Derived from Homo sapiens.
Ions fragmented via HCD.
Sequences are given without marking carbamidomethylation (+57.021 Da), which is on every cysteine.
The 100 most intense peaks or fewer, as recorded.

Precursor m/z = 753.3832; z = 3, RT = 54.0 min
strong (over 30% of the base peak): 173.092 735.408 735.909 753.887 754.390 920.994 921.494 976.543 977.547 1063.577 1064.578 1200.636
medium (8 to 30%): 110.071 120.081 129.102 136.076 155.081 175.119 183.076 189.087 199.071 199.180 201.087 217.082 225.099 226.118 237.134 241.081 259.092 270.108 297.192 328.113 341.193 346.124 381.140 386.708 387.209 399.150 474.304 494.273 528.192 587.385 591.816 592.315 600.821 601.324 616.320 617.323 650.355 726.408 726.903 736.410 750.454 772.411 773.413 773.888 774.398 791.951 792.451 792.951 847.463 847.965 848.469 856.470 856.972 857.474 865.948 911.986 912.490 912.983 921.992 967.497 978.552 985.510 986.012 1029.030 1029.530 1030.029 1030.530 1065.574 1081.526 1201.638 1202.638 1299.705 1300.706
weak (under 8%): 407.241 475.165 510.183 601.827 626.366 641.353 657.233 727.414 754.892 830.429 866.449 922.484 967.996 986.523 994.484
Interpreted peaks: 110.071 (imm H); 120.081 (imm F)
Likeliest peptide: TVSEEERKVHSPQQVDFRS (confidence 60%)
Measured neutral mass: 2257.128 Da